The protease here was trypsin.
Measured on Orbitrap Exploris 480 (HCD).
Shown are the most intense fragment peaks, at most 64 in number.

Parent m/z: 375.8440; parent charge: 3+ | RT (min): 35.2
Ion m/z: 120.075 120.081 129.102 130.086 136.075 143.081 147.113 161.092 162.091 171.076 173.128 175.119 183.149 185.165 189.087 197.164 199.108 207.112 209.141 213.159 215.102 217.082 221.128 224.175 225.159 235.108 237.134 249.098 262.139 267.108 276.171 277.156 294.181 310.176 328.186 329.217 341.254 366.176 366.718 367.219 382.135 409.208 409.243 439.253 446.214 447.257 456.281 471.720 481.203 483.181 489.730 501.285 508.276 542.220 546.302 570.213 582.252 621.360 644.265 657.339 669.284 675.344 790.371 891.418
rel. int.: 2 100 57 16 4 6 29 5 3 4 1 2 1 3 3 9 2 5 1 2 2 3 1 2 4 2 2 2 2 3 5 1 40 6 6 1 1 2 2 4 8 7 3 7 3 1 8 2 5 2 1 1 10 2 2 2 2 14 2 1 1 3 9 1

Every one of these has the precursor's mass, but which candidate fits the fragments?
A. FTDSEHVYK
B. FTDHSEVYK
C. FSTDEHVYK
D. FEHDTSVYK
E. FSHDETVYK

Option C, FSTDEHVYK.

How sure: confident
Peak assignments: imm F 120.08, y1-18 129.10, y1-17 130.09, imm Y 136.08, y1 147.11, int. ST-28 161.09, int. ST-18 171.08, int. ST 189.09, a2 207.11, int. HV-28 209.14, int. TD 217.08, b2 235.11, int. HV 237.13, int. EH-18 249.10, int. EH 267.11, y2 310.18, int. EHV 366.18, int. DEH 382.14, y3 409.24, y7^2 446.21, b8-18^2 481.20, int. TDEH 483.18, y8^2 489.73, y4 546.30, y5-18 657.34, y5 675.34, y6 790.37, y7 891.42